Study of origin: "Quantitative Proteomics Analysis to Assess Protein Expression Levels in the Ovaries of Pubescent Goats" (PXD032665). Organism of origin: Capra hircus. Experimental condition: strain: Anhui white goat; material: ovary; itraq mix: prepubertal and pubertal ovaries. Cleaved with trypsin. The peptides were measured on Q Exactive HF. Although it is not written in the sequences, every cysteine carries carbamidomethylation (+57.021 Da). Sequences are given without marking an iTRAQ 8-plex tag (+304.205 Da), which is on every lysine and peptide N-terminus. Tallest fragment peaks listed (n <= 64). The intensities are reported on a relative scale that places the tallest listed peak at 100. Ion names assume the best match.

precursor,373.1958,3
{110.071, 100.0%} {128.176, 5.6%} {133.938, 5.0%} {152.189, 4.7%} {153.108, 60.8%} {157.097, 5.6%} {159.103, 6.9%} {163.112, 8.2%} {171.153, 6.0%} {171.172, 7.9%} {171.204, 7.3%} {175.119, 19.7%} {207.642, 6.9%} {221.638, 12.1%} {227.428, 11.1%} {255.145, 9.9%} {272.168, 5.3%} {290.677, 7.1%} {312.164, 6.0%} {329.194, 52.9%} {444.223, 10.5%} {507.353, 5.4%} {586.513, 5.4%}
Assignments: 175.119 y1+, 272.168 y2+, 329.194 y3+, 444.223 y4+, 221.638 b1++, 255.145 y2-NH3+, 312.164 y3-NH3+, 110.071 H immonium
Potential peptides:
1. HTMDGPR, very strong
Modified residues: only the fixed ones
Calculated mass: 1116.5653 Da
Cleavages seen: 5 of 6
Protein: Heparan sulfate 2-O-sulfotransferase 1 (HS2ST1, A0A8C2PHB3)
Protein's organism: Capra hircus